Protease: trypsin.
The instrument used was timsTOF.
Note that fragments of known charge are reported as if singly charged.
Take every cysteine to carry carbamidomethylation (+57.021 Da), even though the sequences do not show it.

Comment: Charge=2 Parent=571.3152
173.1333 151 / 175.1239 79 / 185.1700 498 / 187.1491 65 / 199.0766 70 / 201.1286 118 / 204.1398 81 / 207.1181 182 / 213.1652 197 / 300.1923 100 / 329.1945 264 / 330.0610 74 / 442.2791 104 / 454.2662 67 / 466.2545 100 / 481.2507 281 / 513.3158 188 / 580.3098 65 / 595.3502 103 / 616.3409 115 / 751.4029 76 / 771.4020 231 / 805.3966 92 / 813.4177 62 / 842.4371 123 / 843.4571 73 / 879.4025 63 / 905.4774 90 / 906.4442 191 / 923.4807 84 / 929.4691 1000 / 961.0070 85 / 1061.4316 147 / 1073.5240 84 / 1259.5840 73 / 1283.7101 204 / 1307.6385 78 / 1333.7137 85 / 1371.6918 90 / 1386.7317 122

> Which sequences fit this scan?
{"VISAEEALPGR": "very high"}

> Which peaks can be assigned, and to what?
{"b3": 300.1923, "y3": 329.1945, "y4": 442.2791, "y5": 513.3158, "y7": 771.4020, "y8": 842.4371, "y9": 929.4691}

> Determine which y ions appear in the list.
y3, y4, y5, y7, y8 and y9.

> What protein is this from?
Mitochondrial peptide methionine sulfoxide reductase (Msra, Q9D6Y7), residues 28 to 38.